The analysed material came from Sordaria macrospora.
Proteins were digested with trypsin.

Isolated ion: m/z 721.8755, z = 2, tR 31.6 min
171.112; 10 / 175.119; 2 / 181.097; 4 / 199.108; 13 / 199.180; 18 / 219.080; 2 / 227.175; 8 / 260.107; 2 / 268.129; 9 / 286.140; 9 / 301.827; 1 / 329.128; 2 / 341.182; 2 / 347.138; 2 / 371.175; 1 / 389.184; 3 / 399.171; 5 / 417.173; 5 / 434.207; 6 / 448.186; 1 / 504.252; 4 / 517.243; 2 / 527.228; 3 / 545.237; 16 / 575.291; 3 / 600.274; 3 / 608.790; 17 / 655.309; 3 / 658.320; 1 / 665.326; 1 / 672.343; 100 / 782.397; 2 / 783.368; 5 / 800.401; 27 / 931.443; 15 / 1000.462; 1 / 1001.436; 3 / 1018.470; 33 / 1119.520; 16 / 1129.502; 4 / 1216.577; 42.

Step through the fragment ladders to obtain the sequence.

The precursor at m/z 721.8755 with charge 2+ has a neutral mass of 1441.736 Da.

y ions in order from the C-terminus, measured from water plus a proton (19.018):
y1 175.119: +156.101 = R
y(n) 504.252: +329.133 = a stretch of undetermined residues
y(n) 575.291: +71.039 = A
y(n) 672.343: +97.052 = P
y(n) 800.401: +128.058 = Q
y(n) 931.443: +131.042 = M
y(n) 1018.470: +87.027 = S
y(n) 1119.520: +101.050 = T
y(n) 1216.577: +97.057 = P
From the last y ion to the whole peptide (MH+): 226.17 = perhaps L/I + L/I

Partial sequence: <226.17>PTSMQPA<329.133>R.

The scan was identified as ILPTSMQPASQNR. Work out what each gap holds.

226.17 Da is IL, whose residues add up to 226.168.
329.133 Da is SQN, whose residues add up to 329.134.
The peptide's calculated mass is 1441.735 Da.

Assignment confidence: almost certain
Labelled peaks: 171.112 (int PT-CO), 175.119 (y1), 181.097 (int PT-H2O), 199.108 (int PT), 199.180 (a2), 219.080 (int SM), 227.175 (b2), 260.107 (int MQ), 268.129 (int PTS-H2O), 286.140 (int PTS), 329.128 (int SMQ-H2O), 347.138 (int SMQ), 448.186 (int TSMQ), 504.252 (y4), 545.237 (int PTSMQ), 575.291 (y5), 600.274 (y11-NH3^2), 608.790 (y11^2), 655.309 (y6-NH3), 665.326 (y12^2), 672.343 (y6), 782.397 (y7-H2O), 783.368 (y7-NH3), 800.401 (y7), 931.443 (y8), 1000.462 (y9-H2O), 1001.436 (y9-NH3), 1018.470 (y9), 1119.520 (y10), 1216.577 (y11)